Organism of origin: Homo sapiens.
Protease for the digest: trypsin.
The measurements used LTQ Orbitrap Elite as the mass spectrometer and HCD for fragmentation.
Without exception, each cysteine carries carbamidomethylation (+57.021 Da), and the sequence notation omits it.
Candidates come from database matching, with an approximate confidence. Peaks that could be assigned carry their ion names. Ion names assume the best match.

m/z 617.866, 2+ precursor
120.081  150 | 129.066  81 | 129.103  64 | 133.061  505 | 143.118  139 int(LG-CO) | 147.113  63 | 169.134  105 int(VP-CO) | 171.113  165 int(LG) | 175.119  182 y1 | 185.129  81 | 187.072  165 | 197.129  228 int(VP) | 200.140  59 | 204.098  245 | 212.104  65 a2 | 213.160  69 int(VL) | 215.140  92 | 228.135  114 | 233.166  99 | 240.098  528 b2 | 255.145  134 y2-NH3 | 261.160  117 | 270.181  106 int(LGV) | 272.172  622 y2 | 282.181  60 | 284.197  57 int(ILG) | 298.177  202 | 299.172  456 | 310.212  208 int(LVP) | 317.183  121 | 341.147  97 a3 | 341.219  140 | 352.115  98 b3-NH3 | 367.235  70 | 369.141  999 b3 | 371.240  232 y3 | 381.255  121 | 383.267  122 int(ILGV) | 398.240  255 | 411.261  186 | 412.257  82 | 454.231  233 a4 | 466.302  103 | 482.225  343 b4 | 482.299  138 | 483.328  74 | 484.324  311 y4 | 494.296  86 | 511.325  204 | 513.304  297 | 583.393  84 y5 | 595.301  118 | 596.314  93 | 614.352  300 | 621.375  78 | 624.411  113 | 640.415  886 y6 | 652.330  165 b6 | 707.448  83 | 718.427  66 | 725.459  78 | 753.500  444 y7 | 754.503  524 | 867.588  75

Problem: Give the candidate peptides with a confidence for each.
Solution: (pyro)-QQEILGVLVPR (confidence 0.99)

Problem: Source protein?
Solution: Telomere length regulation protein TEL2 homolog (TELO2, Q9Y4R8), residues 227 to 237.

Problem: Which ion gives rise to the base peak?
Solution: m/z 369.141 represents b3, namely the first 3 residues (QQE), charge 1+.